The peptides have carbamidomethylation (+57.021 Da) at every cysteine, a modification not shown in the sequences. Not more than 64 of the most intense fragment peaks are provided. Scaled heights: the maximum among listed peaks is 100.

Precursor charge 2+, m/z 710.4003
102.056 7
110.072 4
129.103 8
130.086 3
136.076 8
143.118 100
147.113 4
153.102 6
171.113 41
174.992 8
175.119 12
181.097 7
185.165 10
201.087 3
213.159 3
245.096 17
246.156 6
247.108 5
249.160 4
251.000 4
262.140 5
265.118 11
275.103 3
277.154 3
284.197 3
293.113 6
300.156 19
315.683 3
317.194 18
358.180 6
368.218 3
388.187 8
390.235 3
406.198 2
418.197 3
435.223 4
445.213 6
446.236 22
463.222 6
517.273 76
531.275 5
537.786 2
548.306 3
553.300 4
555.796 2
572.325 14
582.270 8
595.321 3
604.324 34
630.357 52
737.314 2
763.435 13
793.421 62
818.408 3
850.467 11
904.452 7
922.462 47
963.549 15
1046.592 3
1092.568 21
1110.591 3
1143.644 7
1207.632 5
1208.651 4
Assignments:
| m/z | ion |
|---|---|
| 147.113 | y1 +K |
| 262.140 | y2 +D |
| 390.235 | y3 +K |
| 553.300 | y4 +Y |
| 763.435 | y6 +PI |
| 850.467 | y7 +S |
| 963.549 | y8 +I |
| 1110.591 | y9 +M[+15.9949] |
| 555.796 | y9^2 |
| 1207.632 | y10 +P |
| 604.324 | y10^2 |
| 213.159 | b2 +IV |
| 129.103 | y1-18 |
| 130.086 | y1-17 |
| 1046.592 | y9-64 |
| 1092.568 | y9-18 |
| 1143.644 | y10-64 |
| 572.325 | y10-64^2 |
| 595.321 | y10-18^2 |
| 185.165 | a2 |
| 136.076 | imm(Y) |
Best hit: IVPM[+15.9949]ISPIYKDK (prob. 0.99)
Chemical formula: C66H110N14O18S
Calculated mass: 1418.7843 Da
Precursor mass error: +1.2 ppm
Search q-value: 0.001
Protein's organism: Clostridioides difficile
Observed mass: 1418.786 Da

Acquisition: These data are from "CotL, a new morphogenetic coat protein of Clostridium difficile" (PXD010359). Sample species: Clostridioides difficile 630. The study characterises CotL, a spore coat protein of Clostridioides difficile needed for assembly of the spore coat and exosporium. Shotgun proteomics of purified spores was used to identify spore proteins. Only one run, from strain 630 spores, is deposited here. Sample details: strain: 630; material: spores; extract: total spore proteins, urea 8 M. The proteins underwent trypsin digestion. Instrument = Q Exactive HF; fragmentation = HCD.